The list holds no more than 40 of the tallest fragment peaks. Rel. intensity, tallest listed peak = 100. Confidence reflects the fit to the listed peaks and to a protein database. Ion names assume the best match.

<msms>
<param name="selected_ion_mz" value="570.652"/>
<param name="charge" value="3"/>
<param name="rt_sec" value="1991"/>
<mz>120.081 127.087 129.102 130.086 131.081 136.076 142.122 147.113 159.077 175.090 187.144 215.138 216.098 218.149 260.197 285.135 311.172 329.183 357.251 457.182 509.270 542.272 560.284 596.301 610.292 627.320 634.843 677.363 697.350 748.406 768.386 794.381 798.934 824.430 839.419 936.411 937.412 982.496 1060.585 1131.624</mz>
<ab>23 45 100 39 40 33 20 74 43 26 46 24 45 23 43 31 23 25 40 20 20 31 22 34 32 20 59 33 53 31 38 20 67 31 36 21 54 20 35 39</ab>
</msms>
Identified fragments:
m/z 129.102: y1-H2O
m/z 130.086: y1-NH3
m/z 147.113: y1
m/z 187.144: y3++
m/z 215.138: b2
m/z 260.197: y2
m/z 311.172: b3-H2O
m/z 329.183: b3
m/z 596.301: b11-NH3++
m/z 634.843: y11++
m/z 748.406: y13++
m/z 798.934: y14++
m/z 1060.585: y9
m/z 1131.624: y10
Candidate: ITNLHASVEDKEILK [99%]
Formula: C75H128N20O25; Theoretical neutral mass: 1708.9359 Da; Matched intensity: 44%; Bond coverage: 9 of 14; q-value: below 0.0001; Observed mass: 1708.934 Da
Further peaks fit a co-eluting peptide: QAGRVDPSLSGSASQAATSYQAK [z=4] - y2 218.149, y4 509.270, b6 627.320, y6 697.350, y7 768.386

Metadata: Taxonomy: Maribacter sp. MAR_2009_72. Recorded for this sample: strain: MAR_2009_72 (DSM 29384); material: cells; medium: HaHa_100V with 0.3 g/L casamino acids; treatment: galactose; dose: 2 g/L; time: harvest at OD600 0.25. Digestion was done with trypsin. Peptides were fragmented with HCD and the spectra were recorded on Q Exactive HF.